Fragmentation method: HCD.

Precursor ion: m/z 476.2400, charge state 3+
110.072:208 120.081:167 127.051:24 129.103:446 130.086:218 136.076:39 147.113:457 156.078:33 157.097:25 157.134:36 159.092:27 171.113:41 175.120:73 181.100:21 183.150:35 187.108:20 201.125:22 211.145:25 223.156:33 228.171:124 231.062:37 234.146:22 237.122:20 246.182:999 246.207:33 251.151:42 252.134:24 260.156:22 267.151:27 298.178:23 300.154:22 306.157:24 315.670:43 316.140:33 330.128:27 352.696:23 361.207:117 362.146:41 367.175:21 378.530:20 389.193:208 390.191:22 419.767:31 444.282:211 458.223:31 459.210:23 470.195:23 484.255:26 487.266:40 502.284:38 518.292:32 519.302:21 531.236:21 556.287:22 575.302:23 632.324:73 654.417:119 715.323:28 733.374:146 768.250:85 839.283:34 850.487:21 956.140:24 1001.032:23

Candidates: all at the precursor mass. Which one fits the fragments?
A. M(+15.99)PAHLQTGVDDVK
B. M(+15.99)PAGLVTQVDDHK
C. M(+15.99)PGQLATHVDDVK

A: M(+15.99)PAHLQTGVDDVK. How many b and y ions match? 7 for A, 2 for B and 4 for C.

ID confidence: 0.99
Peak labels: 246.182 y2, 147.113 y1, 129.103 y1-H2O, 130.086 y1-NH3, 110.072 immonium H, 389.193 b7-H2O++, 733.374 y7, 228.171 y2-H2O, 361.207 y3, 632.324 y6, 251.151 int(HL), 231.062 int(DD), 223.156 int(HL-CO), 458.223 y4-H2O, 330.128 int(VDD), 157.097 int(GV), 306.157 int(PAH), 252.134 b3-CH4SO, 459.210 y4-NH3, 575.302 y5, 556.287 y10++